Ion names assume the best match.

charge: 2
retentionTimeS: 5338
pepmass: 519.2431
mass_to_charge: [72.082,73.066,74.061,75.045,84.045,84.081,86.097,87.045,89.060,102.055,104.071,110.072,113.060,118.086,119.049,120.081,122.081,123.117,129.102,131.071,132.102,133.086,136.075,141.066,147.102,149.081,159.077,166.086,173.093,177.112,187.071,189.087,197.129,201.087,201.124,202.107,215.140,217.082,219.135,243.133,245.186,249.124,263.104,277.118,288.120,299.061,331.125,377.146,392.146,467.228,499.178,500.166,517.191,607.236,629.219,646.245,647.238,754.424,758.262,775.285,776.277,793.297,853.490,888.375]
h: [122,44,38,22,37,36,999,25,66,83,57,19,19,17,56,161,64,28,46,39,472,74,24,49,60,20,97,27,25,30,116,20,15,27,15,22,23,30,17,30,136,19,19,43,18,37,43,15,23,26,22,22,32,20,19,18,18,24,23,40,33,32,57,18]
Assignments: [(132.102, "y1"), (245.186, "y2"), (187.071, "b2"), (288.120, "b3"), (517.191, "b5"), (793.297, "b7"), (499.178, "b5-H2O"), (500.166, "b5-NH3"), (646.245, "b6-H2O"), (647.238, "b6-NH3"), (775.285, "b7-H2O"), (776.277, "b7-NH3"), (888.375, "b8-H2O"), (159.077, "a2"), (215.140, "int EL-CO"), (243.133, "int EL"), (249.124, "int FE-CO"), (263.104, "int DF"), (277.118, "int FE"), (331.125, "int TND"), (377.146, "int NDF"), (392.146, "int DFE"), (74.061, "imm T"), (84.045, "imm E-H2O"), (86.097, "imm L/I"), (102.055, "imm E"), (120.081, "imm F")]
First choice: GETNDFELL
Assignment confidence: confident, 99%
Calculated mass: 1036.4713 Da
Error: +0.3 ppm
Intensity explained: 66%
Bond coverage: 5 of 8
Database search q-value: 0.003
Measured neutral mass: 1036.472 Da
Order taken from the database: G1-E2, N4-D5, F6-E7

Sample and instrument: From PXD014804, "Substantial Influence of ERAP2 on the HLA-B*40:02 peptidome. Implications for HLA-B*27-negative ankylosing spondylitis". This sample is of Homo sapiens origin. Conditions of this sample: strain: HMy2.C1R transfected with HLA-B*40:02; material: B lymphoblastoid cells; extract: HLA class I-bound peptides (W6/32 immunoaffinity, acid elution). Digestion: none; peptides measured without protease treatment. Fragmentation was carried out by HCD, with Q Exactive as the instrument.